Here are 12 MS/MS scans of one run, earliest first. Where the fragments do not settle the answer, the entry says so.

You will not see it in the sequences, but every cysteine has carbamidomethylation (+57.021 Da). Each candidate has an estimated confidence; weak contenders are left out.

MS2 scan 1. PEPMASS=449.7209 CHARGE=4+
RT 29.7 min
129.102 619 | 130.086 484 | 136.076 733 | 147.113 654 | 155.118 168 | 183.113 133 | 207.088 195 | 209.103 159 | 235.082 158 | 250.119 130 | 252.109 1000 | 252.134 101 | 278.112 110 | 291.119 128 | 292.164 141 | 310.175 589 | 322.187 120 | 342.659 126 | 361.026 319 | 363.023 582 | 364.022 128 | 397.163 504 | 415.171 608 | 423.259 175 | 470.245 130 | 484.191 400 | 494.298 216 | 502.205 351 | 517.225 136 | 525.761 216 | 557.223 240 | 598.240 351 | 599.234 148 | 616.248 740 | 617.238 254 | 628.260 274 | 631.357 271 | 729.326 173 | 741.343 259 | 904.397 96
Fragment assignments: y1-H2O (129.102), y1-NH3 (130.086), immonium Y (136.076), y1 (147.113), int(HA) (209.103), b2-NH3 (235.082), int(NY-CO) (250.119), b2 (252.109), int(NY) (278.112), y2-H2O (292.164), y2 (310.175), int(HAL) (322.187), b3-H2O (397.163), b3 (415.171), y3 (423.259), y8(2+) (470.245), b4-H2O (484.191), y4 (494.298), b4 (502.205), y9-NH3(2+) (525.761), b5-H2O (598.240), b5 (616.248), y5 (631.357), b6 (729.326)
Rank 1: HNYSNIQGNHHALYK
Posterior probability: 99%
Not ruled out: -
Mass error: -0.3 ppm; Intensity explained: 73%; Source protein: Protein S100-A8 (S100a8, P27005); Protein's organism: Mus musculus; Observed mass: 1794.854 Da

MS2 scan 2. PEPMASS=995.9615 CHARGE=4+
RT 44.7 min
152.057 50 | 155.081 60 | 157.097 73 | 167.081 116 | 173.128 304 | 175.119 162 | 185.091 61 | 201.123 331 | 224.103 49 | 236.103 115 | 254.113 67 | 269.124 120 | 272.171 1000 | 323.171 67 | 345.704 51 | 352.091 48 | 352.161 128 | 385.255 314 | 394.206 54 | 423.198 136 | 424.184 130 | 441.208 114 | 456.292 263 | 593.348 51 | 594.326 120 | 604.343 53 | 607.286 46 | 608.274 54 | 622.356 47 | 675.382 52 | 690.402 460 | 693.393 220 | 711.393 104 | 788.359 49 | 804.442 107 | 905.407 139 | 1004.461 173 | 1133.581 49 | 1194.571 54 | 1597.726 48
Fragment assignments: int(GP) (155.081), int(VG) (157.097), int(PS-H2O) (167.081), a2 (173.128), y1 (175.119), int(PS) (185.091), b2 (201.123), int(PGN) (269.124), y2 (272.171), y6(2+) (345.704), int(PSS[Phospho]) (352.091), y3 (385.255), int(PGNTA) (441.208), y4 (456.292), y5 (593.348), b7-H2O (622.356), y6 (690.402), b8-H2O (693.393), b8 (711.393), y7 (804.442), y17(2+) (905.407), y19(2+) (1004.461), b13-H2O (1133.581), y10 (1194.571), y15 (1597.726)
Rank 1: TVVGPSVAPGNTAPSPSS[Phospho]PTSPTPDGTASSEM[Oxidation]NNPHAIPR picked at isotope +2
Posterior probability: 25%
Not ruled out: TVVGPSVAPGNTAPS[Phospho]PSSPTSPTPDGTASSEM[Oxidation]NNPHAIPR picked at isotope +2 (prob. 25%); TVVGPSVAPGNTAPSPSSPTS[Phospho]PTPDGTASSEM[Oxidation]NNPHAIPR picked at isotope +2 (prob. 20%); TVVGPSVAPGNTAPSPS[Phospho]SPTSPTPDGTASSEM[Oxidation]NNPHAIPR picked at isotope +2 (prob. 5%)
Observed mass: 3979.817 Da (M+2 peak)

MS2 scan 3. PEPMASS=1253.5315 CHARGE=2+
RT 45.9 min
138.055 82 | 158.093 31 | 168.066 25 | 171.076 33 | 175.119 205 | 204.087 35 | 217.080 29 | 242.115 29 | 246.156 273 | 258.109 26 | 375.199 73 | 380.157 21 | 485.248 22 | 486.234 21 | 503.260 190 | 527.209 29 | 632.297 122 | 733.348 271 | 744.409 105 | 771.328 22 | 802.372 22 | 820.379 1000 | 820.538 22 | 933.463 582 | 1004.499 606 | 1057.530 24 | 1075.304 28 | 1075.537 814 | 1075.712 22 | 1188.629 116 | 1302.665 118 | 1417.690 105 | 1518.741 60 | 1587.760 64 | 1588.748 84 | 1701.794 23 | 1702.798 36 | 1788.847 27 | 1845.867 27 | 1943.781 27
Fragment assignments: y1-NH3 (158.093), y1 (175.119), int(SE) (217.080), b3-H2O (242.115), y2 (246.156), int(EQ) (258.109), y3 (375.199), y4-H2O (485.248), y4-NH3 (486.234), y4 (503.260), y5 (632.297), y6 (733.348), y7-H2O (802.372), y7 (820.379), y8 (933.463), y9 (1004.499), y10-H2O (1057.530), y10 (1075.537), y11 (1188.629), y12 (1302.665), y13 (1417.690), y14 (1518.741), y15-H3PO4 (1587.760), y16-H3PO4 (1701.794), y16-H3PO4 13C (1702.798), y17-H3PO4 (1788.847), y18-H3PO4 (1845.867)
Rank 1: ASTSSEGSNS[Phospho]TDNIAALSTEQEAR
Posterior probability: 45%
Not ruled out: ASTSSEGS[Phospho]NSTDNIAALSTEQEAR (prob. 20%); ASTSS[Phospho]EGSNSTDNIAALSTEQEAR (prob. 15%); ASTS[Phospho]SEGSNSTDNIAALSTEQEAR (prob. 10%)
Source protein: NHS-like protein 2 (Nhsl2, B1AXH1); Protein's organism: Mus musculus; Observed mass: 2505.048 Da

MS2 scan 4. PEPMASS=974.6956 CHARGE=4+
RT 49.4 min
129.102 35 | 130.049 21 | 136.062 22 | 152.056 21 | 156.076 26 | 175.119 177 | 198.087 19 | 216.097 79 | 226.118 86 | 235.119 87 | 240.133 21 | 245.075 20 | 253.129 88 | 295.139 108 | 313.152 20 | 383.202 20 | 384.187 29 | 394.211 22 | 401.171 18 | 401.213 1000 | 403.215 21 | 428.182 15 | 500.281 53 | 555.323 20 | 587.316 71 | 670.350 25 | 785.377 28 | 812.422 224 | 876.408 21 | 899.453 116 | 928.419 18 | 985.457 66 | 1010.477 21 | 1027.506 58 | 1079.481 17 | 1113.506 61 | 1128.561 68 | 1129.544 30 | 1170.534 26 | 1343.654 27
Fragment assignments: y1 (175.119), int(SQ-H2O) (198.087), int(SQ) (216.097), int(PQ) (226.118), b2-NH3 (240.133), int(QSP-H2O) (295.139), int(QSP) (313.152), y3-H2O (383.202), y3-NH3 (384.187), y3 (401.213), y4 (500.281), b5 (555.323), y5 (587.316), b6 (670.350), b7 (785.377), y7 (812.422), y8 (899.453), b9 (985.457), y9 (1027.506), b10 (1113.506), y10 (1128.561), b11 (1170.534), y12 (1343.654)
Rank 1: KQQGLDDAEQGS[Phospho]LSDDAASVSQIQSQTQSPQSVPER picked at isotope +1
Posterior probability: 25%
Not ruled out: KQQGLDDAEQGSLSDDAAS[Phospho]VSQIQSQTQSPQSVPER picked at isotope +1 (prob. 20%); KQQGLDDAEQGSLSDDAASVS[Phospho]QIQSQTQSPQSVPER picked at isotope +1 (prob. 20%); KQQGLDDAEQGSLS[Phospho]DDAASVSQIQSQTQSPQSVPER picked at isotope +1 (prob. 20%)
Source protein: Gamma-adducin (Add3, Q9QYB5); Protein's organism: Mus musculus; Observed mass: 3894.753 Da (M+1 peak)

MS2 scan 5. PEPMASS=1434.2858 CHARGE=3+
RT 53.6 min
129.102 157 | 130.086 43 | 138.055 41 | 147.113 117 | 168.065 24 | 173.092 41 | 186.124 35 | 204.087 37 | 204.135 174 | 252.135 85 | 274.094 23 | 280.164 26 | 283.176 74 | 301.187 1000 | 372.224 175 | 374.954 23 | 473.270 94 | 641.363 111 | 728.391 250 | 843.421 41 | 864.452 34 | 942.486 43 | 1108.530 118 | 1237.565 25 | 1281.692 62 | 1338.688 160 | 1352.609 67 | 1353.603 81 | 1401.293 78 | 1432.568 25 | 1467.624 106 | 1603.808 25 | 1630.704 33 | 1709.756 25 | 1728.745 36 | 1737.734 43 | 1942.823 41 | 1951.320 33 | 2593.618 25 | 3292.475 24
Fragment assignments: y1-H2O (129.102), y1-NH3 (130.086), y1 (147.113), int(AT) (173.092), y2-H2O (186.124), y2 (204.135), b3-H3PO4 (280.164), y3-H2O (283.176), y3 (301.187), y4 (372.224), y5 (473.270), y7 (641.363), y8 (728.391), y9 (843.421), b8-H3PO4 (864.452), y10 (942.486), b10-H3PO4 (1108.530), b11-H3PO4 (1237.565), y14 (1338.688), b12-H3PO4 (1352.609), b12-H3PO4 13C (1353.603), b12-H2O (1432.568), b13-H3PO4 (1467.624), y16 (1603.808), b15-H3PO4 (1709.756)
Rank 1: S[Phospho]LPEALRDEDEDDLEEEEEEQDHQGPLEVDSPATAPGK picked at isotope +2
Posterior probability: 75%
Not ruled out: S[Phospho]LPEALRDEDEDDLEEEEEEQ[Deamidated]DHQGPLEVDSPATAPGK picked at isotope +1 (prob. 20%)
Source protein: Microtubule organization protein AKNA (Akna, Q80VW7); Protein's organism: Mus musculus; Observed mass: 4299.836 Da (M+2 peak)

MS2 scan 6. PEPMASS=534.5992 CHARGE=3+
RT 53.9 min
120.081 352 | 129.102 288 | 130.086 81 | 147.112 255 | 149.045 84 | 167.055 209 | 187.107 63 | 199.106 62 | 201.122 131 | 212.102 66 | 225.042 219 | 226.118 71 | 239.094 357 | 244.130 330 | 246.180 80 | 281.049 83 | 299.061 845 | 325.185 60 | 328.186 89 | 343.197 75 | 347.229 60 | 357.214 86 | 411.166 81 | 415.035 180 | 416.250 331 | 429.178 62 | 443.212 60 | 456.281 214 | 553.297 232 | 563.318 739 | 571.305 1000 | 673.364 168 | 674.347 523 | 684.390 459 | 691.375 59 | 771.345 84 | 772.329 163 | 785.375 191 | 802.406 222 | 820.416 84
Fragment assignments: immonium F (120.081), y1-H2O (129.102), y1-NH3 (130.086), y1 (147.112), int(TV) (201.122), b2-H2O (226.118), b2 (244.130), y2 (246.180), b3-H2O (325.185), int(DVL) (328.186), b3 (343.197), y3 (347.229), y4-H3PO4 (416.250), int(DVLD) (443.212), b4 (456.281), b5-H2O (553.297), y5-H3PO4 (563.318), b5 (571.305), b6 (684.390), y6-H3PO4 (691.375), y6-H2O (771.345), y6-NH3 (772.329), y7-H3PO4 (820.416)
Rank 1: KDVLDIEQFS[Phospho]TVK
Posterior probability: 95%
Not ruled out: -
Mass error: +0.5 ppm; Intensity explained: 60%; Observed mass: 1600.776 Da

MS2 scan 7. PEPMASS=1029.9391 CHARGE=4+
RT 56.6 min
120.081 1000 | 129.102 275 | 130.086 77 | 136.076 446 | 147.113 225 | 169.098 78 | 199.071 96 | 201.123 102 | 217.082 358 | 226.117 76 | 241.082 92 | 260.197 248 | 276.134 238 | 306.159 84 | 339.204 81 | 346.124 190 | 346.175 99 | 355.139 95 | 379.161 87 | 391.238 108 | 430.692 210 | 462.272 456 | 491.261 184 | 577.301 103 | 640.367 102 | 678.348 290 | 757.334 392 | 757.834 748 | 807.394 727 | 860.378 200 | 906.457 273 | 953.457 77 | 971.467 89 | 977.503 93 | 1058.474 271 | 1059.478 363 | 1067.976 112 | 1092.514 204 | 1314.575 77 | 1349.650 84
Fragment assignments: immonium F (120.081), y1-H2O (129.102), y1-NH3 (130.086), immonium Y (136.076), y1 (147.113), int(PA) (169.098), int(SE-H2O) (199.071), b2 (201.123), int(SE) (217.082), int(GPA) (226.117), y2 (260.197), int(FQ) (276.134), int(GPAL) (339.204), int(SEE) (346.124), y3 (391.238), y4 (462.272), y5 (577.301), b7 (640.367), y6 (678.348), y7 (807.394), y8 (906.457), b10-H2O (953.457), b10 (971.467), y9 (977.503), y19-H3PO4(2+) (1067.976), y10 (1092.514)
Rank 1: LSTGPALDSEYSEEFQEDDTQS[Phospho]EKEQDAVETDAMIK picked at isotope +1
Posterior probability: 55%
Not ruled out: LSTGPALDSEYSEEFQEDDT[Phospho]QSEKEQDAVETDAMIK picked at isotope +1 (prob. 25%); LSTGPALDSEYS[Phospho]EEFQEDDTQSEKEQDAVETDAMIK picked at isotope +1 (prob. 10%)
Source protein: Replication factor C subunit 1 (Rfc1, P35601); Protein's organism: Mus musculus; Observed mass: 4115.727 Da (M+1 peak)

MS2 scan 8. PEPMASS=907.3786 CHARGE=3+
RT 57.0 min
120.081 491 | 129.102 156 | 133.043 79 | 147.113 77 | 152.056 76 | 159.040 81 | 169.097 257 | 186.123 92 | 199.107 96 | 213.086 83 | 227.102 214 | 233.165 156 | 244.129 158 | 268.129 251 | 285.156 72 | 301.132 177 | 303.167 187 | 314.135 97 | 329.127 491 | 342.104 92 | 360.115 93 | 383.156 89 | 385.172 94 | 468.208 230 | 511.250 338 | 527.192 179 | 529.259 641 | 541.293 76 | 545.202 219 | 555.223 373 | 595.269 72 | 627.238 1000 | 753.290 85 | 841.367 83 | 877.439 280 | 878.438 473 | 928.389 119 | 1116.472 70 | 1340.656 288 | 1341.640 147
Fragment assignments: immonium F (120.081), y1-H2O (129.102), immonium C(cam) (133.043), y1 (147.113), int(PA) (169.097), int(TP) (199.107), int(PE) (227.102), y3-H3PO4 (303.167), b3 (314.135), int(PAC) (329.127), b4 (385.172), int(PGPTD) (468.208), b5-H2O (527.192), y5-H3PO4 (529.259), b5 (545.202), int(PACPE) (555.223), y5 (627.238), b7-H2O (753.290), y7 (841.367), y10 (1116.472)
Rank 1: DTPACPEPGPTDSFMTSSTIPES[Phospho]SK picked at isotope +1
Posterior probability: 55%
Not ruled out: DTPACPEPGPTDSFMTSSTIPESS[Phospho]K picked at isotope +1 (prob. 35%)
Source protein: Leukotriene B4 receptor 1 (Ltb4r, O88855); Protein's organism: Mus musculus; Observed mass: 2719.114 Da (M+1 peak)

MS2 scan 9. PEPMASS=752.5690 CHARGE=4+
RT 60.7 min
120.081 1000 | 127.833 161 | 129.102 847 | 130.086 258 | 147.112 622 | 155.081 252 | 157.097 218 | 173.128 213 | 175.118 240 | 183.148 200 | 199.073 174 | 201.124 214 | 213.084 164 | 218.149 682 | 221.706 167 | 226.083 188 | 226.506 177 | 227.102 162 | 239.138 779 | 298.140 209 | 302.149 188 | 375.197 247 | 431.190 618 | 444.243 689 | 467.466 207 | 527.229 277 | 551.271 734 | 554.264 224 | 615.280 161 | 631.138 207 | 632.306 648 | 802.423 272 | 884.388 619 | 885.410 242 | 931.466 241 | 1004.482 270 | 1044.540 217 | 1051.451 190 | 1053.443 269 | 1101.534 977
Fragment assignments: immonium F (120.081), y1-H2O (129.102), y1-NH3 (130.086), y1 (147.112), int(PG) (155.081), y2-NH3 (201.124), y2 (218.149), int(PE) (227.102), int(PEA) (298.140), int(PGF) (302.149), int(SNTQ) (431.190), y4 (444.243), y10(2+) (551.271), y6-NH3 (615.280), b5 (631.138), y6 (632.306), y9 (1004.482), y10 (1101.534)
Rank 1: M[Oxidation]DS[Phospho]SNTQGIENPGFETTPPFQGMPEAK picked at isotope +1
Posterior probability: 45%
Not ruled out: M[Oxidation]DSS[Phospho]NTQGIENPGFETTPPFQGMPEAK picked at isotope +1 (prob. 25%); M[Oxidation]DSSNT[Phospho]QGIENPGFETTPPFQGMPEAK picked at isotope +1 (prob. 10%); M[Oxidation]DSSNTQGIENPGFETT[Phospho]PPFQGMPEAK picked at isotope +1 (prob. 5%)
Source protein: V-set immunoregulatory receptor (Vsir, A0A171EBK7); Protein's organism: Mus musculus; Observed mass: 3006.247 Da (M+1 peak)

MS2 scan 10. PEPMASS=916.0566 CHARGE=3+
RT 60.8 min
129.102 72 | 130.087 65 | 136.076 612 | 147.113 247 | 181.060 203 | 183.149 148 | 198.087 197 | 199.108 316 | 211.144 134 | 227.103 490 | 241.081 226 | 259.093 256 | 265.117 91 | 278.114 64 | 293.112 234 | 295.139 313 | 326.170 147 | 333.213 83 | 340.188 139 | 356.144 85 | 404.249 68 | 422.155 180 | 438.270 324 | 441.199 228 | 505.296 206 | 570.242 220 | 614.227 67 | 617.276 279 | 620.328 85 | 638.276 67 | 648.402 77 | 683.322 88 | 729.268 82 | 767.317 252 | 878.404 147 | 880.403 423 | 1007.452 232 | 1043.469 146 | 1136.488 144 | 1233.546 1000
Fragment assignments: y1-H2O (129.102), y1-NH3 (130.087), immonium Y (136.076), y1 (147.113), int(PI-CO) (183.149), b2-H3PO4 (198.087), int(PE-CO) (199.108), int(PI) (211.144), int(PE) (227.103), int(EE-H2O) (241.081), int(EE) (259.093), int(YE-CO) (265.117), int(YE) (293.112), b3-H3PO4 (295.139), int(PID) (326.170), y3 (333.213), int(ELP) (340.188), int(PEE) (356.144), y4 (404.249), int(YEE) (422.155), int(PIDD) (441.199), y5 (505.296), int(PIDDE) (570.242), int(PEEEE) (614.227), y11(2+) (617.276), y6 (620.328), b6-H3PO4 (638.276), int(PIDDEI) (683.322), b7-H3PO4 (767.317), y8 (878.404), b8-H3PO4 (880.403), y9 (1007.452), b9-H3PO4 (1043.469), y10 (1136.488), y11 (1233.546)
Rank 1: S[Phospho]QPIDDEIYEELPEEEEDTASVK picked at isotope +1
Posterior probability: 99%
Not ruled out: -
Intensity explained: 91%; Source protein: Src kinase-associated phosphoprotein 2 (Skap2, Q3UND0); Protein's organism: Mus musculus; Observed mass: 2745.148 Da (M+1 peak)

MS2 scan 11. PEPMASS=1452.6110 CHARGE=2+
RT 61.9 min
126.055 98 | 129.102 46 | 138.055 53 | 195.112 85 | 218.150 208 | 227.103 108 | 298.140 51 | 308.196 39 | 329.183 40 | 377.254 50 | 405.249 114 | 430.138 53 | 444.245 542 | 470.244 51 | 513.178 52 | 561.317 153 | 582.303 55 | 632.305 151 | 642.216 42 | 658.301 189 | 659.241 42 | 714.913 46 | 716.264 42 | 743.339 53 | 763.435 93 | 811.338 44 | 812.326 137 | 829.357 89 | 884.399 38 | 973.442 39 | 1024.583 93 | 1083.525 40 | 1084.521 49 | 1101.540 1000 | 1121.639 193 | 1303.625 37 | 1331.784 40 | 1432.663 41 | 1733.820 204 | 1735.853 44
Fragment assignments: y1-H2O (129.102), int(PP) (195.112), y2 (218.150), int(PE) (227.103), int(PEA) (298.140), y3-H2O (329.183), b4-H3PO4 (430.138), y4 (444.245), y6 (632.305), int(PPFQGM) (658.301), b6-H3PO4 (659.241), b7-H3PO4 (716.264), y7-NH3 (743.339), b8-H3PO4 (829.357), y10-H2O (1083.525), y10-NH3 (1084.521), y10 (1101.540), y12 (1303.625), y13 (1432.663), y16 (1733.820)
Rank 1: MDS[Phospho]NTQGIEN[Deamidated]PGFETTPPFQGMPEAK
Posterior probability: 65%
Not ruled out: MDS[Phospho]NTQGIENPGFETTPPFQGMPEAK picked at isotope +1 (prob. 20%); MDSNT[Phospho]QGIENPGFETTPPFQGMPEAK picked at isotope +1 (prob. 5%)
Source protein: V-type immunoglobulin domain-containing suppressor of T-cell activation (Vsir, Q9D659); Protein's organism: Mus musculus; Observed mass: 2903.207 Da

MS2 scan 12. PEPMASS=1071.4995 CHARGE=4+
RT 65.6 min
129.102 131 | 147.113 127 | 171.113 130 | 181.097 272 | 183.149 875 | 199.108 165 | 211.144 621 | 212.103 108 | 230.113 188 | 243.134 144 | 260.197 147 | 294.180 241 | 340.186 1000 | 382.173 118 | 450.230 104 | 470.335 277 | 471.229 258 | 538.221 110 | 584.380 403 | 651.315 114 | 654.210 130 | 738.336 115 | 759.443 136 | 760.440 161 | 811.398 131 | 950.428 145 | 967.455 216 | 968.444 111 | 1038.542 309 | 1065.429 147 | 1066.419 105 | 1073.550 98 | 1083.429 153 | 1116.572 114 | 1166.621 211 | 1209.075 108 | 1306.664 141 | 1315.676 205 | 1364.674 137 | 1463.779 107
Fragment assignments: y1-H2O (129.102), y1 (147.113), int(GPG) (212.103), y2 (260.197), int(PIE) (340.186), y4 (470.335), int(PIEM) (471.229), y5 (584.380), b6 (654.210), y19(2+) (1038.542), b10-H2O (1065.429), b10-NH3 (1066.419), b10 (1083.429), y21-H3PO4(2+) (1116.572), y11 (1166.621), y22(2+) (1209.075), y25-H3PO4(2+) (1315.676), y25(2+) (1364.674), y14 (1463.779)
Rank 1: SSS[Phospho]PTNSLTQPIEMPTLSSS[Phospho]PTEERPTVGPGQQDNPLLK picked at isotope +2
Posterior probability: 40%
Not ruled out: SS[Phospho]SPTNSLTQPIEMPTLSSS[Phospho]PTEERPTVGPGQQDNPLLK picked at isotope +2 (prob. 10%); SSSPTNS[Phospho]LTQPIEMPTLSSS[Phospho]PTEERPTVGPGQQDNPLLK picked at isotope +2 (prob. 10%); SSS[Phospho]PTNSLTQPIEMPTLSS[Phospho]SPTEERPTVGPGQQDNPLLK picked at isotope +2 (prob. 5%)
Observed mass: 4281.969 Da (M+2 peak)

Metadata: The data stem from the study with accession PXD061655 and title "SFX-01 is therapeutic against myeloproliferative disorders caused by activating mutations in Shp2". organism=Mus musculus. Experimental condition: material: CD11b+ myeloid bone marrow cells; genotype: Ptpn11 D61G heterozygous; time: 2 h; medium: serum-free medium; extract: TiO2-enriched phosphopeptides. Proteins were digested with trypsin. For these measurements the instrument was Q Exactive.